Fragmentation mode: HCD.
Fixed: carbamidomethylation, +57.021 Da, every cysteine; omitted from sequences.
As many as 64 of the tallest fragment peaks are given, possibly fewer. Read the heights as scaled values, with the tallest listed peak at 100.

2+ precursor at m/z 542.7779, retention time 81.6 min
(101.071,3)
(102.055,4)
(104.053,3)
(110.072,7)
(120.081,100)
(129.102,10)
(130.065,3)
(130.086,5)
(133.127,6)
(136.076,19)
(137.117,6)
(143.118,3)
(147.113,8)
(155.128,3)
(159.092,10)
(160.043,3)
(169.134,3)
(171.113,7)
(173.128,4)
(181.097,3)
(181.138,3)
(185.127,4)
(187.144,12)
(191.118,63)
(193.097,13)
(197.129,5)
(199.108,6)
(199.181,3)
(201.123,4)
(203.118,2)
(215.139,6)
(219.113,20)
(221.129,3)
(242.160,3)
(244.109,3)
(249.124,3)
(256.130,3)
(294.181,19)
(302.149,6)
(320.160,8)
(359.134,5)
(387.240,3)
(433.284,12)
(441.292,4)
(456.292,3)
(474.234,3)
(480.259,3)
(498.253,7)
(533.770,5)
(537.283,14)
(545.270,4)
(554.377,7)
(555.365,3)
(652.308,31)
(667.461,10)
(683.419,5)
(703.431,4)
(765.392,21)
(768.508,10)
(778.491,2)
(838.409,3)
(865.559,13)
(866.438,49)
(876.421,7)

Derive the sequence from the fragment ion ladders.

For the precursor at m/z 542.7779 in charge state 2+, the neutral mass is 1083.541 Da.

With water plus a proton (19.018) as the starting point, the y ladder from the C-terminus reads:
y1 147.113: +128.095 = K
y2 294.181: +147.068 = F
y3 480.259: +186.078 = W
y4 537.283: +57.024 = G
y5 652.308: +115.025 = D
y6 765.392: +113.084 = L/I
y7 866.438: +101.046 = T
From the final y ion to the whole peptide (MH+): 218.11 = perhaps A + F (order unknown)

The b ladder begins at 1.007 (a proton) and is read from the N-terminus:
b2 219.113: +218.106 = perhaps A + F (order unknown)
b3 320.160: +101.047 = T

Reading, N- to C-terminus: <gap 218.106>TLDGWFK (unresolved stretches are given as masses). Each L may be isoleucine.

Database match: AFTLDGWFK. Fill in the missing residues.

The gap of 218.106 is AF, calculated 218.106.
Peptide mass: 1083.539 Da (calculated).

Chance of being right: 99%
Assigned peaks: 120.081 [imm. F]; 129.102 [y(1)-H2O]; 130.086 [y(1)-NH3]; 147.113 [y(1)]; 159.092 [imm. W]; 187.144 [int TL-CO]; 191.118 [a(2)]; 197.129 [int TL-H2O]; 215.139 [int TL]; 219.113 [b(2)]; 221.129 [int FT-CO]; 244.109 [int GW]; 249.124 [int FT]; 294.181 [y(2)]; 302.149 [b(3)-H2O]; 320.160 [b(3)]; 359.134 [int DGW]; 480.259 [y(3)]; 498.253 [y(8)-H2O++]; 533.770 [prec-H2O++]; 537.283 [y(4)]; 652.308 [y(5)]; 765.392 [y(6)]; 866.438 [y(7)]